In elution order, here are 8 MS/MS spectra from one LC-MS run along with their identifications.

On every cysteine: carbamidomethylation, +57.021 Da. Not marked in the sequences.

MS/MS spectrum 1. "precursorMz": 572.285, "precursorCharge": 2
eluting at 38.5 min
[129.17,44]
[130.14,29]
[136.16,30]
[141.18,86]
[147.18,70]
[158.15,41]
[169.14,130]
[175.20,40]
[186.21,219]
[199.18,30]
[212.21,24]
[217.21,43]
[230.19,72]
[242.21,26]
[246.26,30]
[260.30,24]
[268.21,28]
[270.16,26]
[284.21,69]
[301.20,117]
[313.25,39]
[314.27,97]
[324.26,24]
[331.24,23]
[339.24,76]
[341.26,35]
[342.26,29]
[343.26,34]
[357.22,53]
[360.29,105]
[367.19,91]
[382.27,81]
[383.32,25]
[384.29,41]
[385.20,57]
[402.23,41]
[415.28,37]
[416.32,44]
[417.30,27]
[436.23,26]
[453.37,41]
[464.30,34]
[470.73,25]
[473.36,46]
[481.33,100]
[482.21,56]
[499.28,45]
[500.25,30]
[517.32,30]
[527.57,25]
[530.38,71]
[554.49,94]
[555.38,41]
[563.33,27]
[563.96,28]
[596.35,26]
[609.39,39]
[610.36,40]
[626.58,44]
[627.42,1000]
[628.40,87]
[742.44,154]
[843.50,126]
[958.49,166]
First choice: ANDTDPGLNVK, 0.99
Measured neutral mass: 1142.555 Da
Explained peaks: y6 (627.42); b2 (186.21); y9 (958.49); y7 (742.44); b2-NH3 (169.14); y8 (843.50); b3 (301.20); y3 (360.29); y6++ (314.27); y6 iso1 (628.40); y5 (530.38); y1 (147.18); b3-NH3 (284.21); b4-NH3 (385.20); y4 (473.36); b5-H2O (499.28); y1-H2O (129.17); b4 (402.23); a2 (158.15); b4-H2O (384.29); y6-NH3 (610.36); y6-H2O (609.39); y3-NH3 (343.26); b5 (517.32); y2 (246.26); parent-H2O++ (563.33); b6-H2O (596.35)

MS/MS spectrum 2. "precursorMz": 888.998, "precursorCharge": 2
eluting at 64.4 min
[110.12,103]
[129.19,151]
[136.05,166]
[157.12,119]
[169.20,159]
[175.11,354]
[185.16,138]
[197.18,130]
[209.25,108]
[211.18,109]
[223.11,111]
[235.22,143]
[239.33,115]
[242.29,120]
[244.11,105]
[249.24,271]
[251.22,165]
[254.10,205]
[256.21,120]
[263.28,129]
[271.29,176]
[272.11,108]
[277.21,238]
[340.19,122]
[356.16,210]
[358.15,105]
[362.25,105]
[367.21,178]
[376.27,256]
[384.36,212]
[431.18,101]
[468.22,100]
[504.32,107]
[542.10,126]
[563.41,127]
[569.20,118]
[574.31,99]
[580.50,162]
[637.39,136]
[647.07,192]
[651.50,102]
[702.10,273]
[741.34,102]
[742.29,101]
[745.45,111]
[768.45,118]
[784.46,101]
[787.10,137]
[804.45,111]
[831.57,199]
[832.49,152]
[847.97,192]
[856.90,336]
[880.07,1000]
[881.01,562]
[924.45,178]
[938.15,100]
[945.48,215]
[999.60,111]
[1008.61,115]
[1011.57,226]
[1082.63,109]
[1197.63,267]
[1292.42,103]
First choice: NRLPVPAPMAVGAVQTR, 0.90
Measured neutral mass: 1775.981 Da
Explained peaks: parent-H2O++ (880.07); y1 (175.11); y12 (1197.63); b3 (384.36); b2 (271.29); b5 (580.50); b5-NH3 (563.41); y1-H2O (157.12); y5 (574.31)

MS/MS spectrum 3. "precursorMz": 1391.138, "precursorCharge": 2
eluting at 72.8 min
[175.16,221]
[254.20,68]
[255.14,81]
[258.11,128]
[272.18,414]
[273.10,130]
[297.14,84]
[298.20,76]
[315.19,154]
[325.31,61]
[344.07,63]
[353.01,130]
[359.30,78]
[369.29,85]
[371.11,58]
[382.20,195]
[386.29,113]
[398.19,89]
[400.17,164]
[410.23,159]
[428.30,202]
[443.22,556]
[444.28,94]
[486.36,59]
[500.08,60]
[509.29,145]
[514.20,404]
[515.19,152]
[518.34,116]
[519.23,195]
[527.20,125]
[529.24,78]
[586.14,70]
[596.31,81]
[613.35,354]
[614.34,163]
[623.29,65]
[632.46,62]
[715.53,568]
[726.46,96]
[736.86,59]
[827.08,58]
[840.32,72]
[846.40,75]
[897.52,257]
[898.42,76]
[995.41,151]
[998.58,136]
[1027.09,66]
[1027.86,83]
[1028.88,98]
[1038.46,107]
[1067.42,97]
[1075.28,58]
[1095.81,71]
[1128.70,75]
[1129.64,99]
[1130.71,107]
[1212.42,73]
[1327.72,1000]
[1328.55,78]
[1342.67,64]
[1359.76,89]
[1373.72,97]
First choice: EAGGIVSDFTGGHNYM(ox)MTGNIVAGNPR, 0.90; EAGGIVSDFTGGHNYMM(ox)TGNIVAGNPR, 0.10
Same sequence; the site is what is uncertain.
Measured neutral mass: 2780.261 Da
Explained peaks for the first candidate: y4 (443.22); y2 (272.18); y5 (514.20); y6 (613.35); y9 (897.52); y1 (175.16); b5 (428.30); a5 (400.17); b7 (614.34); b5-H2O (410.23); b4 (315.19); y5 iso1 (515.19); b6-H2O (509.29); y10 (998.58); b3 (258.11); b6 (527.20); y3 (386.29); y11 (1129.64); y7 (726.46); y4 iso1 (444.28); y3-NH3 (369.29); b4-H2O (297.14); b7-H2O or y6-NH3 (596.31); y2-NH3 (255.14); y9 iso1 (898.42); y2-H2O (254.20); y19++ (1027.09); b14 (1342.67); b16++ (827.08)

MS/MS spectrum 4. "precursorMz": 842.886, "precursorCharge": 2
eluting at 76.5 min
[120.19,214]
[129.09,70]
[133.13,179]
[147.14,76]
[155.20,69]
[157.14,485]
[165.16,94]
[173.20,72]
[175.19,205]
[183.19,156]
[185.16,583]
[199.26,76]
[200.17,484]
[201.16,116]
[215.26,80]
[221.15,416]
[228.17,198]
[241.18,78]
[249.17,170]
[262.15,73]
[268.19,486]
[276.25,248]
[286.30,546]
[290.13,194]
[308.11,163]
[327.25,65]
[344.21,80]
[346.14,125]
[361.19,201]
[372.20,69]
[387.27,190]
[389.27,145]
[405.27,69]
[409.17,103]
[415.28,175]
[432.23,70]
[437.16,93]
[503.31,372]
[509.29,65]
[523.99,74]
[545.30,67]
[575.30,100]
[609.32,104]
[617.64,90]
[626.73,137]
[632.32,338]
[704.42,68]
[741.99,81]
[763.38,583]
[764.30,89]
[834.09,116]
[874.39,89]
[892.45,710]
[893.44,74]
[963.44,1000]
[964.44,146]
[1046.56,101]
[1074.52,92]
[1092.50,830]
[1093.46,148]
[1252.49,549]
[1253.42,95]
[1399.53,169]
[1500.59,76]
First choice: ALTFCEAEMENLTR, 0.99
Measured neutral mass: 1683.757 Da
Explained peaks: y8 (963.44); y9 (1092.50); y7 (892.45); b2 (185.16); y6 (763.38); y10 (1252.49); b3 (286.30); b3-H2O (268.19); a2 (157.14); y4 (503.31); y5 (632.32); y2 (276.25); imm(F) (120.19); y1 (175.19); b4-H2O (415.28); y11 (1399.53); y9 iso1 (1093.46); y8 iso1 (964.44); y3 (389.27); y10++ (626.73); parent-H2O++ (834.09); b5-H2O (575.30); y10 iso1 (1253.42); y9-H2O (1074.52); y7-H2O (874.39); y6 iso1 (764.30); y12-H2O++ (741.99); y12 (1500.59); y7 iso1 (893.44); y3-NH3 (372.20); a4 (405.27); b6-H2O (704.42)

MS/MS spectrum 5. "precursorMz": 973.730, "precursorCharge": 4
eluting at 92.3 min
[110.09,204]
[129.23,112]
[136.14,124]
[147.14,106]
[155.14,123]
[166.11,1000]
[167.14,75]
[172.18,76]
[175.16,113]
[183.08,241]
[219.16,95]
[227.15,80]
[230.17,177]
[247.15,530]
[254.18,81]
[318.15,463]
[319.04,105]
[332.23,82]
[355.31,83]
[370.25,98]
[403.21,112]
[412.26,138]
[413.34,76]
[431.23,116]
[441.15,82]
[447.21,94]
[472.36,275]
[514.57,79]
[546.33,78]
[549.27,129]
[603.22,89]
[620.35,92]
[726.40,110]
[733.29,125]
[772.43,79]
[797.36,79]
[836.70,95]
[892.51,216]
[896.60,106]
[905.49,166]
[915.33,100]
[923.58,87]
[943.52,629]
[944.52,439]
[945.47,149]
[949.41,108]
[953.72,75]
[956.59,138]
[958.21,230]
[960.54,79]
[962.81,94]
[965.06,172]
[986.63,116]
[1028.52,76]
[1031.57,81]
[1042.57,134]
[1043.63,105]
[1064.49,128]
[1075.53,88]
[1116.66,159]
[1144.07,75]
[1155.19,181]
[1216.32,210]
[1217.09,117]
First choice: VM(ox)ALDGVVQTTERDEFIYHEMMTHVPLLAHGHAK, 0.99
Measured neutral mass: 3890.891 Da
Explained peaks: y9 (943.52); b2 (247.15); b3 (318.15); y9 iso1 (944.52); y9++ (472.36); imm(H) (110.09); y19++ (1116.66); y4 (412.26); y10 (1042.57); y5 (549.27); y27+++ (1064.49); y7 (733.29); imm(Y) (136.14); b4 (431.23); y17++ (986.63); a4 (403.21); y1 (147.14); y10 iso1 (1043.63); a2 (219.16); y6 (620.35); b6 (603.22); y3 (355.31); b5 (546.33)

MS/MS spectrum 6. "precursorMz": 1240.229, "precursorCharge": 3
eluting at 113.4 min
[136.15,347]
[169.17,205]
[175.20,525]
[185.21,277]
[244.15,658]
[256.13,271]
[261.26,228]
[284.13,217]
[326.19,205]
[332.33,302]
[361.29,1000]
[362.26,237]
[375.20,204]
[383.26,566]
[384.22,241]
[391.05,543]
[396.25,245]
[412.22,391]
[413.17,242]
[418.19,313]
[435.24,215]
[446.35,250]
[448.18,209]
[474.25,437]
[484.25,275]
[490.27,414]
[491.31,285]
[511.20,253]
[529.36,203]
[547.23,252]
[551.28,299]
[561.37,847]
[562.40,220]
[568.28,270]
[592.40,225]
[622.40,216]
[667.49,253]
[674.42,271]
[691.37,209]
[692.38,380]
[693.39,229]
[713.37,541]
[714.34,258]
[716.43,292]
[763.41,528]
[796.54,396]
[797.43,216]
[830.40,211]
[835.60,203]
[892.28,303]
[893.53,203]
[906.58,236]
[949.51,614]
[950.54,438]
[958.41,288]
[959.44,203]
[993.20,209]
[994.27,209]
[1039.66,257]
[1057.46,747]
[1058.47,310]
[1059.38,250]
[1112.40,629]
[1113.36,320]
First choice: DQM(ox)VGPWQVPVANCAVTTASLDSYYGEAMSIGER, 0.90
Measured neutral mass: 3717.665 Da
Explained peaks: y3 (361.29); y5 (561.37); b9 (1057.46); b2 (244.15); y10 (1112.40); y9 (949.51); b3 (391.05); y7 (763.41); y1 (175.20); y9 iso1 (950.54); y4 (474.25); b4 (490.27); y6 (692.38); imm(Y) (136.15); y10 iso1 (1113.36); b9 iso1 (1058.47); y8 (892.28); b8 (958.41); y6-H2O (674.42); b5 (547.23); y3 iso1 (362.26); y5 iso1 (562.40); b7 (830.40); b8 iso1 (959.44); b15++ (835.60)

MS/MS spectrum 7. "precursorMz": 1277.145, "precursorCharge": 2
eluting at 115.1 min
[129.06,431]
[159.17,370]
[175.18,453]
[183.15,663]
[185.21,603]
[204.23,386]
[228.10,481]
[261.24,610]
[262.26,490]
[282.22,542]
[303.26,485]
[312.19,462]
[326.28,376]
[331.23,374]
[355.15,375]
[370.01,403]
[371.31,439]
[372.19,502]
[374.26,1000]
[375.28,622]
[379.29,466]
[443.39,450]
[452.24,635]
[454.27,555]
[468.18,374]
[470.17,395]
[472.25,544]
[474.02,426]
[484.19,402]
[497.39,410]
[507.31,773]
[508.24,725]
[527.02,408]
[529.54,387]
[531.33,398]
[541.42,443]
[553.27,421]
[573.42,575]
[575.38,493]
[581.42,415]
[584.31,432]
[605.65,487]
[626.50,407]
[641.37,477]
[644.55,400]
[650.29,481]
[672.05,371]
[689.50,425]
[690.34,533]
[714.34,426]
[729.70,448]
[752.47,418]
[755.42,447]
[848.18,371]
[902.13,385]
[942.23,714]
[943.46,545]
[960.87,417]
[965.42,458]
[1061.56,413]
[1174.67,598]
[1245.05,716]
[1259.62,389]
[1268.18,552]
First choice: NFLTTLLFSHGTPM(ox)LLAGDEFGR, 0.85; TGGALLAGETGIGLM(ox)SRVYESPMAR, 0.05
Another sequence also explains some of the peaks.
Measured neutral mass: 2552.275 Da
Explained peaks for the first candidate: b10 (1174.67); parent-H2O++ (1268.18); b6 or y13++ (690.34); y3 (379.29); y1 (175.18)

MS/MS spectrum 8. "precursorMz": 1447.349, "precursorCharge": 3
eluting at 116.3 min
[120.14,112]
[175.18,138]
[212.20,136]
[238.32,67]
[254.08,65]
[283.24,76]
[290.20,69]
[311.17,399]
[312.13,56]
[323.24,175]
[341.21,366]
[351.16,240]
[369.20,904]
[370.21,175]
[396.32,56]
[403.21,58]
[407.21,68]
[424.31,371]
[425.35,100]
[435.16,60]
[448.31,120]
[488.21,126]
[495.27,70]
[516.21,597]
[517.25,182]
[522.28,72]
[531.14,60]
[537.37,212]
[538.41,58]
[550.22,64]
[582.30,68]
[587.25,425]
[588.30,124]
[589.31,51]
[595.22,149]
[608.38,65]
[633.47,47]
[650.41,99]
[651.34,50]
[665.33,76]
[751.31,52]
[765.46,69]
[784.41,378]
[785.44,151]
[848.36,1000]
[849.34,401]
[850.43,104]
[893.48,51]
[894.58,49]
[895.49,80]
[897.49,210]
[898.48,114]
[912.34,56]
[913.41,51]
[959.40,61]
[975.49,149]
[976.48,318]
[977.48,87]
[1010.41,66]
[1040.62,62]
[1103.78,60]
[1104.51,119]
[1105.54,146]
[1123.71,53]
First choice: (pyro)-QASVFAPNVLILDQNMTLSAFFPSSYFTYQQPGVM(ox)SADR, 0.90
Measured neutral mass: 4339.025 Da
Explained peaks: y8 (848.36); b4 (369.20); b5 (516.21); b6 (587.25); y8 iso1 (849.34); a4 (341.21); y9 (976.48); b4-H2O (351.16); b9 (897.49); b5 iso1 (517.25); b4 iso1 (370.21); y17++ (975.49); y5 (595.22); b11-H2O (1105.54); y1 (175.18); b6 iso1 (588.30); y4 (448.31); y10 (1104.51); b9 iso1 (898.48); imm(F) (120.14); y9 iso1 (977.48); y2 (290.20); b10 (1010.41); y9-NH3 (959.40); b11 (1123.71); y7 (751.31)

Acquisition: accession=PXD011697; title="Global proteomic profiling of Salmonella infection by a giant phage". The proteins underwent trypsin digestion. MS instrument: Orbitrap Fusion Lumos. MS2 resolution: low (0.5 m/z tolerance).